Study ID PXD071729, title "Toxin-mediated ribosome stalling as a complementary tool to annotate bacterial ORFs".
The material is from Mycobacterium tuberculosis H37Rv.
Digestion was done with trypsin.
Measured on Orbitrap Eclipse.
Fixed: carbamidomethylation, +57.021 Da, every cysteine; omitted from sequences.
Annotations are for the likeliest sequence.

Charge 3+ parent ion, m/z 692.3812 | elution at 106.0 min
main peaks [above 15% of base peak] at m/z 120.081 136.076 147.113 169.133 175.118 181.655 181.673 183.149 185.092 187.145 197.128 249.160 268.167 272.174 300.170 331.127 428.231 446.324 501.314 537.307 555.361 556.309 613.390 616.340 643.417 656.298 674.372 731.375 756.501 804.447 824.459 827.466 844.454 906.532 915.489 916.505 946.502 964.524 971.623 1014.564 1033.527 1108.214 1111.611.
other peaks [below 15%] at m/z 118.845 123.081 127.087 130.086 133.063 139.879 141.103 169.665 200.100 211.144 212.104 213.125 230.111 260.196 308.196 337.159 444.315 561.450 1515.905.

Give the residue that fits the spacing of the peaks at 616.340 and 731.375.
gap=115.035; residue=aspartate (D); residue mass=115.027

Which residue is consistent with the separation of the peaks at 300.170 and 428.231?
The distance between the peaks is 128.061, which fits the residue mass of glutamine (Q), 128.059.

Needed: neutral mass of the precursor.
By the relation M = (m/z − 1.00728) × 3, M is 2074.122 Da.

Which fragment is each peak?
175.118: y1
501.314: y4
616.340: y5
731.375: y6
844.454: y7
915.489: y8
1014.564: y9
1111.611: y10
556.309: y10++
824.459: y15++
300.170: b2
428.231: b3
964.524: b8
946.502: b8-H2O
272.174: a2
268.167: internal-PVA
308.196: internal-PPL
537.307: internal-PPLTQ

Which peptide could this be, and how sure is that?
LWQPPLTQPVAIDDLVNR - 99%

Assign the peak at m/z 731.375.
m/z 731.375: y6, the last 6 residues (DDLVNR), charge 1+.

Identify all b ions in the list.
b2, b3 and b8.